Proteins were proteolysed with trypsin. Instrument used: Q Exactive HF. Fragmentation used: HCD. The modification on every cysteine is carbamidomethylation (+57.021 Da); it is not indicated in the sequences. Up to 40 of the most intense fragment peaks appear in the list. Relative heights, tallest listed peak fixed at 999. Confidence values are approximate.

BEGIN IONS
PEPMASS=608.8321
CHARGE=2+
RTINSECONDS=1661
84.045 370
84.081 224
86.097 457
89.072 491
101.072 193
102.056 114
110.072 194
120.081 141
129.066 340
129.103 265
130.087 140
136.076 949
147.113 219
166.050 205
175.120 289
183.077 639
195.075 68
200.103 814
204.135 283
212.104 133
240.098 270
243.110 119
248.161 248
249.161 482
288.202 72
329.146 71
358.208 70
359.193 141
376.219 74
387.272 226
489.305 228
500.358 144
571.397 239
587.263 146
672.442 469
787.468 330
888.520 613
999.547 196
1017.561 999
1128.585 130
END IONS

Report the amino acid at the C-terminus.
Arginine, written R.

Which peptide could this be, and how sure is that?
AQETDTALVLR
Est. probability: 0.99
Also possible: none found

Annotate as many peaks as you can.
y1+ 175.120, y2+ 288.202, y3+ 387.272, y4+ 500.358, y5+ 571.397, y6+ 672.442, y7+ 787.468, y8+ 888.520, y9+ 1017.561, b2+ 200.103, b3+ 329.146, y9-H2O+ 999.547, y10-NH3+ 1128.585, b2-NH3+ 183.077, Imm-E-H2O 84.045, Imm-L/I 86.097, Imm-Q 101.072, Imm-E 102.056

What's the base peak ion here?
At m/z 1017.561: y9+, corresponding to the last 9 residues (ETDTALVLR), charge 1+.

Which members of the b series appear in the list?
b2 and b3.